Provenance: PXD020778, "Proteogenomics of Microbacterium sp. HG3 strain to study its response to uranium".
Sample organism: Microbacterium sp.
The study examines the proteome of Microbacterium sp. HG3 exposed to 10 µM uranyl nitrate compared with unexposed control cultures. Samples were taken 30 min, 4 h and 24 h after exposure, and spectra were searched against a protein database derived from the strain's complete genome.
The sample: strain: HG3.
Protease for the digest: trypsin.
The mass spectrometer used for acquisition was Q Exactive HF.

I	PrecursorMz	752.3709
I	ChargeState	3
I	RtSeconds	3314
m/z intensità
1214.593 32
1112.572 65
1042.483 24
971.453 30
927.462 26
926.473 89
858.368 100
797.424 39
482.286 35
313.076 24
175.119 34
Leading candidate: RSQDQAGDLATSVEESVHGIR
Assignment confidence: fairly high, 90%
Monoisotopic mass: 2254.0938 Da
Explained intensity: 84%
Cleavages seen: 8 of 20
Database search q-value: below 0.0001
Precursor neutral mass: 2254.091 Da
Labelled peaks: y(1) at 175.119 | y(4) at 482.286 | y(7) at 797.424 | b(8) at 858.368 | y(8) at 926.473 | b(9) at 971.453 | b(10) at 1042.483 | y(10) at 1112.572